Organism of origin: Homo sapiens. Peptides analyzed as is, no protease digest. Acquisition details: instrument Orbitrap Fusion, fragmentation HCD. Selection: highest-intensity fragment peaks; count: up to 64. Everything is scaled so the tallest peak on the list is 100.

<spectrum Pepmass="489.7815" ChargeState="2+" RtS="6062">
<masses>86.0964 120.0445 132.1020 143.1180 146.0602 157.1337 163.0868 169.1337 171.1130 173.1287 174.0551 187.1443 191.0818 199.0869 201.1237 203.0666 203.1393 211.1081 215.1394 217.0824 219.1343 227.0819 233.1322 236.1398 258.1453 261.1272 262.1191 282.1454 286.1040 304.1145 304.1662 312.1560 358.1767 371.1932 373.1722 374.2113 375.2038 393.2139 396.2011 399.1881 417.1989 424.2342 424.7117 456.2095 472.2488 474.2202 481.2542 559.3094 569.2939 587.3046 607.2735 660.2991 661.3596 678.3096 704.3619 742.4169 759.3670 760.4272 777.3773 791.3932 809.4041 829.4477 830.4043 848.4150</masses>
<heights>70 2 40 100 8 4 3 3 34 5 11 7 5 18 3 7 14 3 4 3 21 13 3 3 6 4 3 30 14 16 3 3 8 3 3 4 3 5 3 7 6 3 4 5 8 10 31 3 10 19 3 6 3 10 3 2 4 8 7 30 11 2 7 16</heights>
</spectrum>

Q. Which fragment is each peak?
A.
m/z 132.1020: y(1)
m/z 219.1343: y(2)
m/z 261.1272: b(2)
m/z 374.2113: b(3)
m/z 661.3596: b(6)
m/z 760.4272: b(7)
m/z 201.1237: y(2)-18
m/z 742.4169: b(7)-18
m/z 829.4477: b(8)-18
m/z 233.1322: a(2)
m/z 86.0964: imm L/I

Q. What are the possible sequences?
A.
#1 M(+15.99)LLSSLVSL: 0.99

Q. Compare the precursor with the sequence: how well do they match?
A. Compared with the calculated m/z (489.7806), the error amounts to +1.8 ppm.